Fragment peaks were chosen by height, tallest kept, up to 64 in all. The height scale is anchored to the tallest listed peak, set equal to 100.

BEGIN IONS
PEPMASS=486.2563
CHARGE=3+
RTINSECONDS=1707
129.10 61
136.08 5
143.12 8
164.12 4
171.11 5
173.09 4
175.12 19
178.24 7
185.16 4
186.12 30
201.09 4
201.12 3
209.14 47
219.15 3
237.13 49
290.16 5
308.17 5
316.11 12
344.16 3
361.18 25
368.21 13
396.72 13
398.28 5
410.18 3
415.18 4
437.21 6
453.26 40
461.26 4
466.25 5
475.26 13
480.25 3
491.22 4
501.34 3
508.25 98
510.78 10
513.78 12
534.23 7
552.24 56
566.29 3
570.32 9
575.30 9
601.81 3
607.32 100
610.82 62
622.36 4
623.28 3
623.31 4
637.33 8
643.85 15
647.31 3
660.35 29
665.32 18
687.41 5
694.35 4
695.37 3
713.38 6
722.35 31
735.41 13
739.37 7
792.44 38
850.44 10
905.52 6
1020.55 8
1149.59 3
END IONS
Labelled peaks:
m/z 175.12: y1+
m/z 361.18: y3+
m/z 508.25: y4+
m/z 607.32: y5+
m/z 735.41: y6+
m/z 368.21: y6++
m/z 792.44: y7+
m/z 396.72: y7++
m/z 905.52: y8+
m/z 453.26: y8++
m/z 1020.55: y9+
m/z 510.78: y9++
m/z 1149.59: y10+
m/z 575.30: y10++
m/z 610.82: y11++
m/z 660.35: y12++
m/z 237.13: b2+
m/z 308.17: b3+
m/z 437.21: b4+
m/z 552.24: b5+
m/z 665.32: b6+
m/z 722.35: b7+
m/z 850.44: b8+
m/z 475.26: b9++
m/z 344.16: y3-NH3+
m/z 491.22: y4-NH3+
m/z 566.29: y10-H2O++
m/z 601.81: y11-H2O++
m/z 290.16: b3-H2O+
m/z 534.23: b5-H2O+
m/z 647.31: b6-H2O+
m/z 466.25: b9-H2O++
m/z 209.14: a2+
m/z 637.33: a6+
m/z 694.35: a7+
m/z 480.25: prec-H2O+++
m/z 143.12: internal-VA-CO
m/z 171.11: internal-VA
m/z 173.09: internal-AE-CO
m/z 186.12: internal-GK
m/z 201.09: internal-AE
m/z 316.11: internal-AED
m/z 398.28: internal-LGKV
m/z 415.18: internal-VAED
Likeliest peptide: HVAEDLGKVFGER
Assignment confidence: almost certain, 99%
Next best: none
Mods: none; Cleavages seen: 11 of 12; Residues whose order the peaks leave open: G11-E12

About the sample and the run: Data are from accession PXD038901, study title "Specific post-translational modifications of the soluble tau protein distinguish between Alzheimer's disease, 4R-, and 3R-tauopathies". Derived from Homo sapiens. Sample details: material: post mortem brain cortex. Protease for the digest: trypsin. The fragmentation method was HCD, and the measurements were made on Orbitrap Fusion Lumos.